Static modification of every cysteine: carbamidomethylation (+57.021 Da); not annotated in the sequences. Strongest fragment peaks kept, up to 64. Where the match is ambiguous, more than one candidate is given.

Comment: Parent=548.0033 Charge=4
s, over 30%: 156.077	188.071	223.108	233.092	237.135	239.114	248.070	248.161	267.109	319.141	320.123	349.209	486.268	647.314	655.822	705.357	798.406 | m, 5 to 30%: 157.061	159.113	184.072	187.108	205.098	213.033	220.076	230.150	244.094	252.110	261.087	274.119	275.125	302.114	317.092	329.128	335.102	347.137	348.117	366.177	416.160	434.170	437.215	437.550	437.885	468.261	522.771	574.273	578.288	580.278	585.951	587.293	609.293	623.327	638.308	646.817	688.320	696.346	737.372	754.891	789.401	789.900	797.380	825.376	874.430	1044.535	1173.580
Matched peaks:
* 248.161 = y2 +TK
* 349.209 = y3 +T
* 486.268 = y4 +H
* 623.327 = y5 +H
* 737.372 = y6 +N
* 874.430 = y7 +H
* 1044.535 = y9 +GL
* 522.771 = y9^2
* 1173.580 = y10 +E
* 587.293 = y10^2
* 655.822 = y11^2 +H
* 437.550 = y11^3
* 705.357 = y12^2 +V
* 754.891 = y13^2 +V
* 798.406 = y14^2 +S
* 585.951 = y15^3 +C
* 184.072 = b2 +NS[-18.0106]
* 347.137 = b3 +Y
* 434.170 = b4 +S
* 230.150 = y2-H2O
* 468.261 = y4-H2O
* 578.288 = y10-H2O^2
* 646.817 = y11-H2O^2
* 647.314 = y11-NH3^2
* 696.346 = y12-H2O^2
* 789.401 = y14-H2O^2
* 789.900 = y14-NH3^2
* 329.128 = b3-H2O
* 416.160 = b4-H2O
* 156.077 = a2
* 319.141 = a3
* 159.113 = internal SV-CO
* 187.108 = internal SV
* 205.098 = internal S[-18.0106]Y-CO
* 220.076 = internal SC-CO
* 233.092 = internal S[-18.0106]Y
* 237.135 = internal VH
* 239.114 = internal HT
* 248.070 = internal SC
* 252.110 = internal HN
* 267.109 = internal HE
* 275.125 = internal HH
* 302.114 = internal S[-18.0106]YS-H2O
* 317.092 = internal SCS-H2O
* 320.123 = internal S[-18.0106]YS
* 335.102 = internal SCS
* 366.177 = internal VHE
* 437.215 = internal HEGL
* 437.885 = y11^3 isotope
Best match: NS[-18.0106]YSCSVVHEGLHNHHTTK (prob. 50%) / NSYS[-18.0106]CSVVHEGLHNHHTTK (prob. 30%) / NSYSCS[-18.0106]VVHEGLHNHHTTK (prob. 5%)
Observed mass: 2187.984 Da

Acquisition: Proteins were proteolysed with trypsin. The measurements used Q Exactive HF as the mass spectrometer and HCD for fragmentation.